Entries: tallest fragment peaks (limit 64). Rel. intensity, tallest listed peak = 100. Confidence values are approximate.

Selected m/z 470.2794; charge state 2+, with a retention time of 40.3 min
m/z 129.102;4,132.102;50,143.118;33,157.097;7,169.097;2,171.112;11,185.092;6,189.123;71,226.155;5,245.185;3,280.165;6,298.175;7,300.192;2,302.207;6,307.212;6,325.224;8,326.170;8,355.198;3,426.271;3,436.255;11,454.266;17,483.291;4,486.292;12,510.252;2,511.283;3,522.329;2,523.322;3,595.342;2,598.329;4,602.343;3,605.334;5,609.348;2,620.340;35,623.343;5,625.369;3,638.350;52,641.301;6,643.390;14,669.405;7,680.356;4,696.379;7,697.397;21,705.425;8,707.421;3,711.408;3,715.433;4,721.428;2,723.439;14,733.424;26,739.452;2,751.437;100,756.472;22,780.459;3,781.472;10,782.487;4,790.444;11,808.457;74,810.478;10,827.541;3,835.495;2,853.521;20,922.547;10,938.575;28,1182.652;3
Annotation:
* 132.102 = y1
* 171.112 = y2-18
* 189.123 = y2
* 226.155 = b2
* 302.207 = y3
* 307.212 = b3-18
* 325.224 = b3
* 326.170 = internal PVE
* 355.198 = internal PSLG
* 426.271 = a4
* 436.255 = b4-18
* 454.266 = b4
* 486.292 = y5
* 510.252 = internal PVEPS
* 620.340 = b6-18
* 623.343 = internal PVEPSL
* 638.350 = b6
* 723.439 = a7
* 733.424 = b7-18
* 751.437 = b7
* 780.459 = a8
* 790.444 = b8-18
* 808.457 = b8
Peptide candidates:
* KPVEPSLGL: confident
Modifications: none; Precursor mass error: +0.6 ppm; Backbone bonds with an ion: 6 of 8; From protein: PHD and RING finger domain-containing protein 1 (PHRF1, Q9P1Y6); Order not fixed by the main ion series: K1-P2, P5-S6
Likely co-fragmented peptide: SPLNRAGLL/2 at m/z 470.78, with b2 185.092, y2 245.185, b3 298.175, y6 643.390, b7 696.379, y7 756.472, y8 853.521

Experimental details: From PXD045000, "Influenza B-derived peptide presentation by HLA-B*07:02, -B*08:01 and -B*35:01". Species: Homo sapiens. These are peptides measured without any protease digest. For these measurements the instrument was Q Exactive.